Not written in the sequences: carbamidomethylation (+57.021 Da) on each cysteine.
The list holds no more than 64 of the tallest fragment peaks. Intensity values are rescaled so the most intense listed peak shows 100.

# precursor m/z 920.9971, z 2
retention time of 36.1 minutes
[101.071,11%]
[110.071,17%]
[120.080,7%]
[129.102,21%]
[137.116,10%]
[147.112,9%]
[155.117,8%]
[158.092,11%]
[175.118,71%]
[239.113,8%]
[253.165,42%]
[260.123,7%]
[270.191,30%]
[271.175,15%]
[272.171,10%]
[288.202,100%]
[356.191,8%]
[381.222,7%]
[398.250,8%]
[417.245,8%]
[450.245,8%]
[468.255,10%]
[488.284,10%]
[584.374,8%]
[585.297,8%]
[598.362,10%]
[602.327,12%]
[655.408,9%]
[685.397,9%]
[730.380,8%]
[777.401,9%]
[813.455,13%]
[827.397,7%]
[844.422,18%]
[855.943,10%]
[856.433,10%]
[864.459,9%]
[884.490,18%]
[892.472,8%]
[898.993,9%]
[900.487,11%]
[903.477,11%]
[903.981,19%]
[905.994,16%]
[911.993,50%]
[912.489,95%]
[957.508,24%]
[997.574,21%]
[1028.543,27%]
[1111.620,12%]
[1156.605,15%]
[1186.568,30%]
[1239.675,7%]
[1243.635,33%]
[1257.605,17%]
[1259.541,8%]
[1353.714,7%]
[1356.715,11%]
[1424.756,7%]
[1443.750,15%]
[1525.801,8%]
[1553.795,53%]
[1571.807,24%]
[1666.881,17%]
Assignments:
mz,ion
175.118,y1+
288.202,y2+
417.245,y3+
488.284,y4+
602.327,y5+
730.380,y6+
844.422,y7+
957.508,y8+
1028.543,y9+
1156.605,y10+
1243.635,y11+
1356.715,y12+
1443.750,y13+
1571.807,y14+
864.459,y15++
270.191,b2+
398.250,b3+
598.362,b5+
685.397,b6+
813.455,b7+
884.490,b8+
997.574,b9+
1111.620,b10+
1239.675,b11+
1353.714,b12+
1424.756,b13+
1553.795,b14+
777.401,b14++
1666.881,b15+
158.092,y1-NH3+
271.175,y2-NH3+
585.297,y5-NH3+
827.397,y7-NH3+
855.943,y15-NH3++
253.165,b2-NH3+
381.222,b3-NH3+
468.255,b4-NH3+
1525.801,a14+
911.993,prec-H2O++
912.489,prec-NH3++
356.191,int(LNQ)
101.071,imm(Q)
ID: LRQSLSQALNQNAELR - 99%
Modified residues: none
Matched intensity: 77%
Bond coverage: 15 of 15
Taxon: Homo sapiens
Observed mass: 1839.980 Da

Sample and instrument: The sample was taken from Homo sapiens. The sample: strain: HEK293; material: cells; extract: total proteome; method: SILAC labelling; fraction: 10. Protease for the digest: trypsin. Fragmentation by HCD.